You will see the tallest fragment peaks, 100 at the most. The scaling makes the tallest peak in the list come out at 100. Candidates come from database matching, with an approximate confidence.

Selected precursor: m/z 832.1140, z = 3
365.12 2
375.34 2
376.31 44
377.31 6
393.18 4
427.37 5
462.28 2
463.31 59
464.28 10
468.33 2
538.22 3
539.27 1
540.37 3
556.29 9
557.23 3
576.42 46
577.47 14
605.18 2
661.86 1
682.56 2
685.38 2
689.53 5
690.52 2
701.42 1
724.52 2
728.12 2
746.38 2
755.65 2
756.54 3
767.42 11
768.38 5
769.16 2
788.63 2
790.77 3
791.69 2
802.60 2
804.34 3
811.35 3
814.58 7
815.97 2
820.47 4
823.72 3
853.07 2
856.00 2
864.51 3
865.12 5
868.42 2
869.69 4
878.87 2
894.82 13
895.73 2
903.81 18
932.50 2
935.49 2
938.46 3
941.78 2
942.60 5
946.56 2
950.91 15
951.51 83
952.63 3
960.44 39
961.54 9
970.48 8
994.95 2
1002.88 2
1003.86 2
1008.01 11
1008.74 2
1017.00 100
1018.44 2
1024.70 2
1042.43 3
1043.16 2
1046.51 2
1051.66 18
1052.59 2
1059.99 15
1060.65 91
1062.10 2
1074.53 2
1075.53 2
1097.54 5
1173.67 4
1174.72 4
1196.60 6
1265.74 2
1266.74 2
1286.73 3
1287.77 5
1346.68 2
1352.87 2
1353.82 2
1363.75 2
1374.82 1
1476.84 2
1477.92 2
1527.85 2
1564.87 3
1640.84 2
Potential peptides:
  TAGYYPNPPLVLSSDETLISK[TMT6plex] [98%]
Elemental formula: C111[13C]4H181N24[15N]O36
Monoisotopic mass: 2493.3206 Da
Precursor error: -0.2 ppm
Explained intensity: 56%
Cleavages seen: 10 of 20
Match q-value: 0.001
Order not shown by the fragments: T1-Y4, P6-N7, P8-L10, S13-T17
Interpreted peaks: 376.31 y1, 463.31 y2, 576.42 y3, 689.53 y4, 1051.66 y17^2, 393.18 b4, 556.29 b5, 767.42 b7, 1074.53 b10, 1173.67 b11, 1286.73 b12, 903.81 b17^2, 960.44 b18^2, 1017.00 b19^2, 1059.99 b20^2, 950.91 b18-H2O^2, 894.82 b17-H2O^2 or b17-NH3^2, 1008.01 b19-H2O^2 or b19-NH3^2, 377.31 y1 iso1, 464.28 y2 iso1, 557.23 b5 iso1, 577.47 y3 iso1, 690.52 y4 iso1, 768.38 b7 iso1, 1075.53 b10 iso1

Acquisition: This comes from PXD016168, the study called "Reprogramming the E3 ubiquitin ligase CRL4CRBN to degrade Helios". Biological source: Homo sapiens. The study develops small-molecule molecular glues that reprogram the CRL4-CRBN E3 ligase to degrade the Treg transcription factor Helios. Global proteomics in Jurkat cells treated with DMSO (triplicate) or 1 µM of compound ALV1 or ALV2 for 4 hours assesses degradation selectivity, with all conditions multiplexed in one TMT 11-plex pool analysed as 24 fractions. Peptides were generated by digestion with trypsin. MS/MS on Orbitrap Fusion Lumos, fragmentation by CID. Fragment m/z values are accurate only to about 0.5.